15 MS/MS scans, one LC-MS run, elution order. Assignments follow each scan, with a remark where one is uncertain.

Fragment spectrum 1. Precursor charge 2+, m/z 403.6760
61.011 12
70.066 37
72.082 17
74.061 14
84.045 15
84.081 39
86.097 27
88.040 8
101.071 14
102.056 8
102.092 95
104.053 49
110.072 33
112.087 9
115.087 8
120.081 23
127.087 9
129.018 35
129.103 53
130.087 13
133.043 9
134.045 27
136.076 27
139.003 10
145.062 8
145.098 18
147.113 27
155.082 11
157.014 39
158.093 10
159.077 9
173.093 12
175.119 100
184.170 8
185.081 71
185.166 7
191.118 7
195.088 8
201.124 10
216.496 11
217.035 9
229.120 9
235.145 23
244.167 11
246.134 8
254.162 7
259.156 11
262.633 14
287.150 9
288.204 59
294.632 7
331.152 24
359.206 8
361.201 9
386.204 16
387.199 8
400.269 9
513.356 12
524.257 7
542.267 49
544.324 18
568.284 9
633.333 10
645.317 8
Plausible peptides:
* RPSSNMD	35%
Annotation:
m/z 70.066: immonium P
m/z 88.040: immonium D
m/z 104.053: immonium M
m/z 112.087: immonium R-NH3
m/z 134.045: y1
m/z 254.162: b2
m/z 262.633: b5-H2O++
m/z 524.257: b5-H2O
m/z 542.267: b5

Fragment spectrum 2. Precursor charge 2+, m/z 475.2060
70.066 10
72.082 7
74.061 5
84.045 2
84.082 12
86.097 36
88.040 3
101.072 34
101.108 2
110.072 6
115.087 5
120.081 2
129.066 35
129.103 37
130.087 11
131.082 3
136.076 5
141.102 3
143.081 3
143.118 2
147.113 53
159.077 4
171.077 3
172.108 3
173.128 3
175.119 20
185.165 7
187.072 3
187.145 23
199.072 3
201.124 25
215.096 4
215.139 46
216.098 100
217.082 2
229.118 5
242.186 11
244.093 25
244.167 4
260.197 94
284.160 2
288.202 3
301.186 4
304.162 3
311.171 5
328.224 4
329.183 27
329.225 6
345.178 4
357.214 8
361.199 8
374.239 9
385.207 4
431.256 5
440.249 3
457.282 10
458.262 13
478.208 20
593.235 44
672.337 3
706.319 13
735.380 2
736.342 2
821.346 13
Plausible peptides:
* GADIDC(+71.04)ER	90%
Annotation:
m/z 84.045: immonium E-H2O
m/z 86.097: immonium L/I
m/z 88.040: immonium D
m/z 101.072: a2
m/z 129.066: b2
m/z 175.119: y1
m/z 216.098: a3
m/z 244.093: b3
m/z 304.162: y2
m/z 478.208: y3
m/z 593.235: y4
m/z 706.319: y5
m/z 821.346: y6

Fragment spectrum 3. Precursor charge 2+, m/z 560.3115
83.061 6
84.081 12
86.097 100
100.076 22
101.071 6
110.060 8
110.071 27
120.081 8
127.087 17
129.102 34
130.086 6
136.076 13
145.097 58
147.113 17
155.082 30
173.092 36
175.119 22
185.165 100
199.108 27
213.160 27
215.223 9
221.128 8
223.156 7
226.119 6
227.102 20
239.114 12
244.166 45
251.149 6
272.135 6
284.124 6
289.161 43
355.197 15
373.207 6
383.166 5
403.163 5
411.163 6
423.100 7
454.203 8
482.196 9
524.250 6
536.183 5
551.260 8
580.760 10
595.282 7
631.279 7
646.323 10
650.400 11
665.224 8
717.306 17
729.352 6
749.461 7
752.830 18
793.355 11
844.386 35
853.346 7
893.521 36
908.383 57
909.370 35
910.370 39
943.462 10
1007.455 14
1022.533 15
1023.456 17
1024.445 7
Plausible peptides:
* PEGSVSIFKR	65%
Annotation:
m/z 84.081: immonium K-NH3
m/z 86.097: immonium L/I
m/z 120.081: immonium F
m/z 175.119: y1
m/z 199.108: a2
m/z 227.102: b2
m/z 284.124: b3
m/z 650.400: y5
m/z 749.461: y6
m/z 893.521: y8

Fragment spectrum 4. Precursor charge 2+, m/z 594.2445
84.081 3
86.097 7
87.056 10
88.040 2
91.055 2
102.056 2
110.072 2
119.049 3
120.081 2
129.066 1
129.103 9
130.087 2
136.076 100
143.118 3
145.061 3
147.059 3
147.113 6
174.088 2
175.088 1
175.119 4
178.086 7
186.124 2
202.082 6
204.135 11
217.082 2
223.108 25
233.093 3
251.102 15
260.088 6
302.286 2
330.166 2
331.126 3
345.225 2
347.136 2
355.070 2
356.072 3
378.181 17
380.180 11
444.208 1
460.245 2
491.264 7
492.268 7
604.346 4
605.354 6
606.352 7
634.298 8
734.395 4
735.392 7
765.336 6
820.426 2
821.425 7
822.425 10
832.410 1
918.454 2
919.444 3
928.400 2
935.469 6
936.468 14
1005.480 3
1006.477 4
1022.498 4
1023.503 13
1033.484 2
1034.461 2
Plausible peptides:
* SGDYMC(+71.04)DVAR	75%
Annotation:
m/z 88.040: immonium D
m/z 136.076: immonium Y
m/z 145.061: b2
m/z 175.119: y1
m/z 260.088: b3
m/z 345.225: y3
m/z 634.298: y5
m/z 765.336: y6
m/z 928.400: y7

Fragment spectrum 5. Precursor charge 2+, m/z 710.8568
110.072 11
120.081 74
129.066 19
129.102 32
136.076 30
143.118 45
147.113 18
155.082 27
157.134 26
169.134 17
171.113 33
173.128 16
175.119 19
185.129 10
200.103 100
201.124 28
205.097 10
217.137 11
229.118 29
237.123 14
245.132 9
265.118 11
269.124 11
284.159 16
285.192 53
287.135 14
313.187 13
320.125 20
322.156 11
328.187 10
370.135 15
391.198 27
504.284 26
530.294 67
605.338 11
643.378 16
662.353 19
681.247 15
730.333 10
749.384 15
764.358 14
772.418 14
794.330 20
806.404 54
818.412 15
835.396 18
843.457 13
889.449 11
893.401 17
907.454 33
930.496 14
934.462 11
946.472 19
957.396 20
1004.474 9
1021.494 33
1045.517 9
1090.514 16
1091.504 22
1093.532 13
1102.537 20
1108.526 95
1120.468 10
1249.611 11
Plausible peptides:
* AVFGDSAELPQGTK isolated at M+1	90%
Annotation:
m/z 120.081: immonium F
m/z 129.102: y1-H2O
m/z 143.118: a2
m/z 147.113: y1
m/z 171.113: b2
m/z 269.124: internal QGT-H2O
m/z 287.135: internal QGT
m/z 320.125: internal FGD
m/z 530.294: y5
m/z 643.378: y6
m/z 772.418: y7
m/z 843.457: y8
m/z 930.496: y9
m/z 1045.517: y10
m/z 1102.537: y11
m/z 1249.611: y12

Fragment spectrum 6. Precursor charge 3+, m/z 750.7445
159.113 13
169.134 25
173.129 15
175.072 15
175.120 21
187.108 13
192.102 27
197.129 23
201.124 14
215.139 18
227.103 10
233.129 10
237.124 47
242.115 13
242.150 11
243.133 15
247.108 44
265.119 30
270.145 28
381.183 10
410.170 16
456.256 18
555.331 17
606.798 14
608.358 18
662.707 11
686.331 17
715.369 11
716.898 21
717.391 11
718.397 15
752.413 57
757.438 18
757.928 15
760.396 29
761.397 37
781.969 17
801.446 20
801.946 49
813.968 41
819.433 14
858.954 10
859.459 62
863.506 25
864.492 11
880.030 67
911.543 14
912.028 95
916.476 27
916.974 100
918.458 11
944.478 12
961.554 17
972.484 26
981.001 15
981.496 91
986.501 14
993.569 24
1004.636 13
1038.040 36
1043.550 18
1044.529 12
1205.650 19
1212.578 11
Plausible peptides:
* YTYPVLTQLRPVPLVQ(+0.98)M(+15.99)SK	80%
Annotation:
m/z 237.124: a2
m/z 247.108: b2-H2O
m/z 265.119: b2
m/z 381.183: y3
m/z 410.170: b3-H2O
m/z 608.358: y16+++
m/z 757.438: y13++
m/z 781.969: y14-CH4SO++
m/z 813.968: y14++
m/z 819.433: y7
m/z 863.506: y15++
m/z 880.030: y16-CH4SO++
m/z 912.028: y16++
m/z 993.569: y17++
m/z 1043.550: b18-H2O++

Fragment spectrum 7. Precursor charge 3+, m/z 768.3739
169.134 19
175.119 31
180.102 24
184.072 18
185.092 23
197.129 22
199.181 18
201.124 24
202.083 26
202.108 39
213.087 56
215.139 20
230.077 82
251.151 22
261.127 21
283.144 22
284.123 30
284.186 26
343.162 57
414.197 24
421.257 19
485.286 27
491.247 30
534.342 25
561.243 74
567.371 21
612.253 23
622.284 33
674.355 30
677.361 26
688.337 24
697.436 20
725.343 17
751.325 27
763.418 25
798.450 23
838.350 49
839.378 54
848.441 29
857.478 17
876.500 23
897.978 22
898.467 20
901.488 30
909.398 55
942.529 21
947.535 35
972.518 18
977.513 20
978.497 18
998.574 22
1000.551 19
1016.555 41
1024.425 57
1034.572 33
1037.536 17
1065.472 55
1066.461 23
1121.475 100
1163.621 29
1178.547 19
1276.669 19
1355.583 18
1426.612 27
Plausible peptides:
* NDLAVIHLASFPDASEMTQDK isolated at M+1	99%
Annotation:
m/z 185.092: internal PD-CO
m/z 202.083: a2
m/z 213.087: internal PD
m/z 230.077: b2
m/z 251.151: internal IH
m/z 284.123: internal PDA
m/z 343.162: b3
m/z 414.197: b4
m/z 421.257: internal AVIH
m/z 491.247: y4
m/z 561.243: y10++
m/z 622.284: y5
m/z 751.325: y6
m/z 763.418: b7
m/z 838.350: y7
m/z 876.500: b8
m/z 909.398: y8
m/z 947.535: b9
m/z 1016.555: b10-H2O
m/z 1024.425: y9
m/z 1034.572: b10
m/z 1121.475: y10
m/z 1163.621: b11-H2O
m/z 1355.583: y12
m/z 1426.612: y13

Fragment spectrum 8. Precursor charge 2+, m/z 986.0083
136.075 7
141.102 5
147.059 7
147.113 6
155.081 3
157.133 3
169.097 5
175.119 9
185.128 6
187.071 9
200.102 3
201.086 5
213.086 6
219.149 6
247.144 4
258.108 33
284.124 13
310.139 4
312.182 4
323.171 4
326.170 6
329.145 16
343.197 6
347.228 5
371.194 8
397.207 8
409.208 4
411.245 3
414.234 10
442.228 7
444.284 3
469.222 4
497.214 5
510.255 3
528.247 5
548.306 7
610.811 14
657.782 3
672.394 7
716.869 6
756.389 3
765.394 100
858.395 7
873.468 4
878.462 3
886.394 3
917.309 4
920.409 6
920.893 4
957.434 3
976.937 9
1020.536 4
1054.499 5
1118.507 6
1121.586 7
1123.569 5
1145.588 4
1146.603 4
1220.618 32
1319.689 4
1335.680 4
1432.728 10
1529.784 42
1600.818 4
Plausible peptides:
* GQ(+0.98)ALAPPDVTFSNPVESLK	98%
Annotation:
m/z 141.102: internal AP-CO
m/z 147.113: y1
m/z 157.133: internal AL-CO
m/z 169.097: internal AP
m/z 185.128: internal AL
m/z 187.071: b2
m/z 201.086: internal Q(+0.98)A
m/z 213.086: internal PD
m/z 258.108: b3
m/z 310.139: internal PPD
m/z 326.170: internal PVE
m/z 343.197: a4
m/z 347.228: y3
m/z 371.194: b4
m/z 409.208: internal PPDV
m/z 414.234: a5
m/z 442.228: b5
m/z 510.255: internal PPDVT
m/z 672.394: y6
m/z 716.869: y13++
m/z 756.389: y14-H2O++
m/z 765.394: y14++
m/z 873.468: y8
m/z 1020.536: y9
m/z 1121.586: y10
m/z 1335.680: y12
m/z 1432.728: y13
m/z 1529.784: y14
m/z 1600.818: y15

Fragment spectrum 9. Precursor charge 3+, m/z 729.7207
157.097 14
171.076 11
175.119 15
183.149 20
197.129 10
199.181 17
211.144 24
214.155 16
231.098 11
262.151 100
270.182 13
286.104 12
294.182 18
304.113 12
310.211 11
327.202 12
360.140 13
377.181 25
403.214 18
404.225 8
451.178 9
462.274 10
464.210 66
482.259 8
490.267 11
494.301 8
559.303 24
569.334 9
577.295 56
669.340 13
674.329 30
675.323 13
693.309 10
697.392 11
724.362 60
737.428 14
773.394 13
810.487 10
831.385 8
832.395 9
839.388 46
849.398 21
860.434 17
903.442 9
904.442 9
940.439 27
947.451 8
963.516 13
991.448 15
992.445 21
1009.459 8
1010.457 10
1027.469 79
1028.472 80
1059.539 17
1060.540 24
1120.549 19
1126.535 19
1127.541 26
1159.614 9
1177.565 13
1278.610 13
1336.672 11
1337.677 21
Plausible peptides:
* QLPSGTLLVTGPYSVN(+0.98)GVPMR	99%
Annotation:
m/z 175.119: y1
m/z 214.155: a2
m/z 403.214: y3
m/z 559.303: y5
m/z 674.329: y6
m/z 697.392: b7
m/z 773.394: y7
m/z 810.487: b8
m/z 860.434: y8
m/z 1120.549: y10
m/z 1177.565: y11
m/z 1278.610: y12

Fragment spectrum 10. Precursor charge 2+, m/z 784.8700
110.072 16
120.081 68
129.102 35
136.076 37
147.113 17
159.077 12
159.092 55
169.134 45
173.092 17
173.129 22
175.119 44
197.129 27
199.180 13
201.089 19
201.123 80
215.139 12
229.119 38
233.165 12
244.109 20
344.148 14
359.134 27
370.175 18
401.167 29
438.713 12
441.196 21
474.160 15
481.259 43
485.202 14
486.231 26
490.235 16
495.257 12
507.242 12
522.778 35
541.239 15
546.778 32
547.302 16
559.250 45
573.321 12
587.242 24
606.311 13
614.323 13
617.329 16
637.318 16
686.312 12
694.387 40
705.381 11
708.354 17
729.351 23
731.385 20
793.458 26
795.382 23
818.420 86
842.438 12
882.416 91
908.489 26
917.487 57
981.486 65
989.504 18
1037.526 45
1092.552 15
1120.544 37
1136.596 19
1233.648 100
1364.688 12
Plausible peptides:
* DLDGWVSSAAM(+15.99)LMR isolated at M+1	60%
* DLDGWVSSAAMLM(+15.99)R isolated at M+1	35%
The fragments leave the site open.
Annotation for the leading candidate:
m/z 159.092: immonium W
m/z 175.119: y1
m/z 201.123: a2
m/z 229.119: b2
m/z 344.148: b3
m/z 359.134: internal DGW
m/z 401.167: b4
m/z 559.250: a5
m/z 573.321: y5-CH4SO
m/z 587.242: b5
m/z 637.318: y5
m/z 686.312: b6
m/z 708.354: y6
m/z 731.385: y7-CH4SO
m/z 795.382: y7
m/z 818.420: y8-CH4SO
m/z 882.416: y8
m/z 917.487: y9-CH4SO
m/z 981.486: y9

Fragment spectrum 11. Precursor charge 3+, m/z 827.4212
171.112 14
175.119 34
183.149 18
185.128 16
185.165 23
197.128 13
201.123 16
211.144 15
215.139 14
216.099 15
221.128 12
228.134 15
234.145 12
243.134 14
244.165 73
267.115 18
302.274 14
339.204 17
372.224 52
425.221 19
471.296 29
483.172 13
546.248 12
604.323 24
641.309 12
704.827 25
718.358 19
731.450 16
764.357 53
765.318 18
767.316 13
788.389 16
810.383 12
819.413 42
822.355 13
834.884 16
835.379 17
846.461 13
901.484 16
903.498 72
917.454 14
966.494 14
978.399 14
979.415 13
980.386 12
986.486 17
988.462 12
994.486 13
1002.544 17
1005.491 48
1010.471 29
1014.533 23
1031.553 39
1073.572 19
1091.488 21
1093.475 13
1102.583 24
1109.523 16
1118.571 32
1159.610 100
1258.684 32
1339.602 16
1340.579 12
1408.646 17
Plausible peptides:
* TSTC(+71.04)MAVGSSLLVGAQGDFIVGAPK	65%
Annotation:
m/z 228.134: internal AVG
m/z 244.165: y2
m/z 372.224: y4
m/z 471.296: y5
m/z 731.450: y7
m/z 765.318: b7
m/z 822.355: b8
m/z 846.461: y8
m/z 903.498: y9
m/z 978.399: b10-H2O
m/z 1014.533: y10-NH3
m/z 1031.553: y10
m/z 1091.488: b11-H2O
m/z 1102.583: y11
m/z 1159.610: y12
m/z 1258.684: y13

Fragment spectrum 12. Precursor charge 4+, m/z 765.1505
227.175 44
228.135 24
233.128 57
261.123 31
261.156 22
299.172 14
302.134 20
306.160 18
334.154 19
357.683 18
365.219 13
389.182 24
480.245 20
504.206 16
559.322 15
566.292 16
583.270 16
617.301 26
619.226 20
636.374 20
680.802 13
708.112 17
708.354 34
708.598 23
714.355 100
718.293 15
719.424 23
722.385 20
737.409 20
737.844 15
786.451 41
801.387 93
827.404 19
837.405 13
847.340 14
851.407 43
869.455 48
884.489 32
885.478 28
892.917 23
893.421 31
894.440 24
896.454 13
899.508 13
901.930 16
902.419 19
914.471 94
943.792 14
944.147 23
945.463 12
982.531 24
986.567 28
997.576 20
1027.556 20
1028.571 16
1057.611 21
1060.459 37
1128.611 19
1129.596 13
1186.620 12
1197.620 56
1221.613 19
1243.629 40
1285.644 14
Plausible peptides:
* ILPYQDDVENVKGDLIDTLLSPHFEGK isolated at M+2	85%
Annotation:
m/z 227.175: b2
m/z 357.683: y6++
m/z 389.182: internal PYQ
m/z 480.245: y4
m/z 504.206: internal PYQD
m/z 617.301: y5
m/z 714.355: y6
m/z 801.387: y7
m/z 885.478: y16++
m/z 896.454: y8-H2O
m/z 914.471: y8
m/z 943.792: y25+++
m/z 1027.556: y9
m/z 1128.611: y10
m/z 1243.629: y11

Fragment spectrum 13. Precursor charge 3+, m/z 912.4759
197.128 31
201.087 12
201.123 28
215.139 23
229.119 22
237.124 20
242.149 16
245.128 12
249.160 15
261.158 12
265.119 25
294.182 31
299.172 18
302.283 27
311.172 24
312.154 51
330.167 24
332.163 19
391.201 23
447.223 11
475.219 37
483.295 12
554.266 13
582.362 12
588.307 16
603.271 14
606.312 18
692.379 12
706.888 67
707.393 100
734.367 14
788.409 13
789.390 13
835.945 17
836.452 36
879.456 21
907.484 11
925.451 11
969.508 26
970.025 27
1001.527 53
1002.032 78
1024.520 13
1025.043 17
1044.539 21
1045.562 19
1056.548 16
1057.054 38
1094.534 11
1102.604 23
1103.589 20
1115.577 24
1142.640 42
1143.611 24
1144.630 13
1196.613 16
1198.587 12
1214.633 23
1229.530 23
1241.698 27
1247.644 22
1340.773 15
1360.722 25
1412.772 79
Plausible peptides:
* N(+0.98)LTYLQPFSPM(+15.99)LVVAHTNDVALFK	85%
Annotation:
m/z 201.123: a2
m/z 229.119: b2
m/z 294.182: y2
m/z 312.154: b3-H2O
m/z 330.167: b3
m/z 475.219: b4-H2O
m/z 588.307: b5-H2O
m/z 606.312: b5
m/z 734.367: b6
m/z 835.945: y15++
m/z 879.456: y16++
m/z 907.484: y8
m/z 1001.527: y18++
m/z 1002.032: y18++ iso1
m/z 1044.539: y9
m/z 1056.548: y19-H2O++
m/z 1057.054: y19-NH3++
m/z 1115.577: y10
m/z 1196.613: y11-H2O
m/z 1214.633: y11

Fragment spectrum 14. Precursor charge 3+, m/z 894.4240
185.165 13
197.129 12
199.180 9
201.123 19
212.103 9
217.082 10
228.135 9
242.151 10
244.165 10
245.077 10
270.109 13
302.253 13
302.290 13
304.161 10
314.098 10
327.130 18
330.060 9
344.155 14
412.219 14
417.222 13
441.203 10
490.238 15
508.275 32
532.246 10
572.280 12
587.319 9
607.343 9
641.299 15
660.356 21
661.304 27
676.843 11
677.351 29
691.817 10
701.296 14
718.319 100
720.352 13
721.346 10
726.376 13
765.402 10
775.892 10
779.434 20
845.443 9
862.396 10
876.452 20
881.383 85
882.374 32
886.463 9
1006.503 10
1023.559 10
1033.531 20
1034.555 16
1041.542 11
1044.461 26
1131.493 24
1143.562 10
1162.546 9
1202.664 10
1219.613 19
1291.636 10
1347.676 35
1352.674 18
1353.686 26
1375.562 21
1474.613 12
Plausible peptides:
* SAGGALSSLLTTFVDESYYGGNSNNR isolated at M+1	90%
Annotation:
m/z 242.151: internal GAL
m/z 344.155: b5
m/z 441.203: y8++
m/z 490.238: y4
m/z 661.304: y6
m/z 701.296: y7-NH3
m/z 718.319: y7
m/z 726.376: b9-H2O
m/z 881.383: y8
m/z 1041.542: b12-H2O
m/z 1044.461: y9
m/z 1131.493: y10
m/z 1375.562: y12
m/z 1474.613: y13

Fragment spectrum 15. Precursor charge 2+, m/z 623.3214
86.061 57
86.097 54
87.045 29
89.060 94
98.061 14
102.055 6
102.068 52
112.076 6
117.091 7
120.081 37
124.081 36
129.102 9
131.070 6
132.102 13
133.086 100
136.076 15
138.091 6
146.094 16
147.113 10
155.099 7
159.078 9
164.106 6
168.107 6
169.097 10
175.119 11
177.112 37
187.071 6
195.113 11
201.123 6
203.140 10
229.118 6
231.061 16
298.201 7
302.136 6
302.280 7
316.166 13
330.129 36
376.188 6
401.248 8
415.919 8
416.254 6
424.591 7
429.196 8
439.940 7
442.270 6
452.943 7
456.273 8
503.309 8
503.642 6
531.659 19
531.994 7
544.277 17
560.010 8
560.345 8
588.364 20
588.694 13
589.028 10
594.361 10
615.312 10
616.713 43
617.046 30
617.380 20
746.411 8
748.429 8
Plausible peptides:
* DDVVAPAFLDAL	65%
Annotation:
m/z 86.097: immonium L/I
m/z 120.081: immonium F
m/z 132.102: y1
m/z 203.140: y2
m/z 231.061: b2
m/z 302.136: a3
m/z 330.129: b3
m/z 429.196: b4
m/z 746.411: y7

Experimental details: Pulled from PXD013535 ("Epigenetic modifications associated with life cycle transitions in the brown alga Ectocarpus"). Sample organism: Ectocarpus siliculosus. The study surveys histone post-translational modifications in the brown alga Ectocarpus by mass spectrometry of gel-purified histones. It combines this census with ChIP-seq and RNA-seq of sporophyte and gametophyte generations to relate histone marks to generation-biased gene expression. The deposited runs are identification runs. Recorded for this sample: strain: Ec32; material: histones from isolated nuclei; extract: acid-extracted histones, SDS-PAGE gel band, protease digest. Enzymatic digestion was performed using trypsin. Instrument: Q Exactive HF-X, HCD.